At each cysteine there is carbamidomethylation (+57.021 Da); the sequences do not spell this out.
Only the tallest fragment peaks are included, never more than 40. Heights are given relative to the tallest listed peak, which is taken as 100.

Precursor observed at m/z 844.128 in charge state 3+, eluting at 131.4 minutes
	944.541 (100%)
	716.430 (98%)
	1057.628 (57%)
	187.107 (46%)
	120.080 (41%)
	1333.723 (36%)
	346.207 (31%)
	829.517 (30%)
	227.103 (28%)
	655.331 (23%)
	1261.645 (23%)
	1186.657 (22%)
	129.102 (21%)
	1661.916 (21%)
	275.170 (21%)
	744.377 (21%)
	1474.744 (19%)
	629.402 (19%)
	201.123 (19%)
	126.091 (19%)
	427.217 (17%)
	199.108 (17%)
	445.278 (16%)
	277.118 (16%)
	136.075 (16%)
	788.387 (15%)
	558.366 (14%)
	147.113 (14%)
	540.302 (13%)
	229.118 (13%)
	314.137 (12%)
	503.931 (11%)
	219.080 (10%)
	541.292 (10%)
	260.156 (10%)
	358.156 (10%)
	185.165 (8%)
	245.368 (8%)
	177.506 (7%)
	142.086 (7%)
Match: DVPESLLDKTVFELDLSALVAGAK
How sure: 50%
Close rivals: DVPESLLDKTVFEIDLSALVAGAK, 50%
Fragment ions for the first candidate:
ion	m/z
F immonium	120.080
y1-H2O	129.102
y1	147.113
a2	187.107
internal PE-CO	199.108
y2-NH3	201.123
internal PE	227.103
internal LD	229.118
y3	275.170
internal FE	277.118
internal PES	314.137
y4	346.207
internal PESL	427.217
y5	445.278
internal PESLL	540.302
y6	558.366
y7	629.402
internal PESLLD	655.331
y8	716.430
y9	829.517
y10	944.541
y11	1057.628
y12	1186.657
y13	1333.723
y16	1661.916

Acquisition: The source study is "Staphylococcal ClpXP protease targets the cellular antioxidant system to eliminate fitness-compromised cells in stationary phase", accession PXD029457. The origin of the sample is Staphylococcus aureus. Proteins were cut into peptides with trypsin. Source instrument: Orbitrap Fusion Lumos.